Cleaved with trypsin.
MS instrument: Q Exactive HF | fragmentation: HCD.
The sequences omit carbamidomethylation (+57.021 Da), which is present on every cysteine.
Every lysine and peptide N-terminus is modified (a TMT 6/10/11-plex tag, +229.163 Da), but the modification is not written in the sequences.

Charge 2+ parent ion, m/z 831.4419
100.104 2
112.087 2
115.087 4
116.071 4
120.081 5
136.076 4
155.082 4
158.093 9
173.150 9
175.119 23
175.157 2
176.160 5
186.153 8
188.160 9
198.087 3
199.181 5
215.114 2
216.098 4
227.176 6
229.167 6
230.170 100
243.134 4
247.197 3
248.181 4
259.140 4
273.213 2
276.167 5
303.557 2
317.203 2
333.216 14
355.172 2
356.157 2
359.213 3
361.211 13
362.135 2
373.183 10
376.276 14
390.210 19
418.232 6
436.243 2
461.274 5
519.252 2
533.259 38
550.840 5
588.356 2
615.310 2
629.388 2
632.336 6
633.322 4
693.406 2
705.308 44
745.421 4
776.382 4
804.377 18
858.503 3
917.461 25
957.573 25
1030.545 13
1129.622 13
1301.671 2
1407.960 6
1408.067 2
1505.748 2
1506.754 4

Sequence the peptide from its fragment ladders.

Converting the precursor at m/z 831.4419 (2+) to neutral mass gives 1660.869 Da.

Stepping through the y ions from the C-terminus, beginning from water plus a proton (19.018):
y1 175.119: +156.101 = R
y2 276.167: +101.048 = T
y3 390.210: +114.043 = N
y4 519.252: +129.042 = E
y5 632.336: +113.084 = L/I
y6 745.421: +113.085 = L/I
y7 858.503: +113.082 = L/I
y8 957.573: +99.070 = V
y10 1129.622: +172.049 = a gap that fits D + G (order open)
y12 1301.671: +172.049 = a gap that fits D + G (order open)
Subtract the last y ion from the whole peptide (MH+): 360.21 = M with the terminal +229.16

Series: b; read from: N-terminus; start: a proton (1.007):
b1 361.211: +360.204 = M with the terminal +229.16
b2 418.232: +57.021 = G
b3 533.259: +115.027 = D
b5 705.308: +172.049 = a gap that fits D + G (order open)
b6 804.377: +99.069 = V
b7 917.461: +113.084 = L/I
b8 1030.545: +113.084 = L/I

Result: MGD<172.049>VLLLENTR, incomplete where a mass is shown. Mass does not tell L from I, so L stands for either.

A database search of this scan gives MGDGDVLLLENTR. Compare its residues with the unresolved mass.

172.049 Da is GD, whose residues add up to 172.048.
Total: 1660.866 Da calculated, 1660.869 Da from the precursor.

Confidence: 99%
Identified fragments:
ion	m/z
tag ion	230.170
b5	705.308
b3	533.259
b7	917.461
y8	957.573
y1	175.119
y3	390.210
b6	804.377
a1	333.216
y10	1129.622
b1	361.211
b8	1030.545
y3-NH3	373.183
y1-NH3	158.093
b2	418.232
internal LL	227.176
y5	632.336
y2	276.167
internal LL-CO	199.181
internal NT	216.098
internal LE	243.134
y2-NH3	259.140
y6	745.421
a6	776.382
y7	858.503
internal NT-H2O	198.087
y4	519.252
y5-NH3	615.310
Imm-R-NH3	112.087
y12	1301.671